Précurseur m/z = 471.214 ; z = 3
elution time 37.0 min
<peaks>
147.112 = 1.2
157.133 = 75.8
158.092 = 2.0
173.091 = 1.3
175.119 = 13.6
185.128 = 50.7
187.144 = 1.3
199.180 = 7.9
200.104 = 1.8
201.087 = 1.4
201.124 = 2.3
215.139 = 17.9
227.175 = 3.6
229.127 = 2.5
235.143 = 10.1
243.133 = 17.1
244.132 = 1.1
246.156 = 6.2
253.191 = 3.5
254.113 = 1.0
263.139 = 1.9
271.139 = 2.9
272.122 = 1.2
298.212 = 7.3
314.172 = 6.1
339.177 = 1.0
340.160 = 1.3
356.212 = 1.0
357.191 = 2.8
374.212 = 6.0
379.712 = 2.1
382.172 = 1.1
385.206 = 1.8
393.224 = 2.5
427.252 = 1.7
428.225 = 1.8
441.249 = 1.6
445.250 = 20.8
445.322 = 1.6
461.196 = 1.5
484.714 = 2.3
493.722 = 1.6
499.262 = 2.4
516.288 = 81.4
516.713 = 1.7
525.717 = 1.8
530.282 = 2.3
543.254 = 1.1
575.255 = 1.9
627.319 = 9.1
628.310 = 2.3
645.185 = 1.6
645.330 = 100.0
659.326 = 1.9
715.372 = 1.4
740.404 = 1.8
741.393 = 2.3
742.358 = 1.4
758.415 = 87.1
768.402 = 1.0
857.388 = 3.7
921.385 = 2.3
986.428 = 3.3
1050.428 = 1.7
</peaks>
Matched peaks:
175.119 → y1 +R
246.156 → y2 +A
393.224 → y3 +F
530.282 → y4 +H
659.326 → y5 +E
921.385 → y7 +DM(+15.99)
461.196 → y7++
1050.428 → y8 +E
525.717 → y8++
575.255 → y9++ +V
263.139 → b2 +VY
158.092 → y1-NH3
229.127 → y2-NH3
742.358 → y6-CH4SO
857.388 → y7-CH4SO
986.428 → y8-CH4SO
493.722 → y8-CH4SO++
516.713 → y8-H2O++
543.254 → y9-CH4SO++
235.143 → a2
Peptide matches:
  VYVEDM(+15.99)EHFAR, probability 90%
Mods: oxidation on M6 | Formula: C62H90N16O20S | Cleavages seen: 8 of 10 | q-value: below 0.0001 | Protein: Transcriptional regulator, AsnC/Lrp-family (Rmet_3379, Q1LHX5) | Residues: 118-128 | Neutral mass: 1410.620 Da
Another precursor seems to contribute: ALLEAAQAR, charge 2, m/z 471.77; its peaks: b2 185.128, b3 298.212, y3 374.212, b4 427.252, y4 445.250, y5 516.288, y6 645.330, y7 758.415

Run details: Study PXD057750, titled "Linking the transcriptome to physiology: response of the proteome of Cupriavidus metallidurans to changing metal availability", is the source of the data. Sample species: Cupriavidus metallidurans CH34. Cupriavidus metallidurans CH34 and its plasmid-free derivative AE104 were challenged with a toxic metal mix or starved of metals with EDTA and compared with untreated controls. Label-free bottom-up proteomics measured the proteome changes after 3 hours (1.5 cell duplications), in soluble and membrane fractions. Sample details: medium: Tris-buffered mineral salt medium with sodium gluconate. Cleaved with trypsin. Instrument: Orbitrap Exploris 480 (fragmentation by HCD).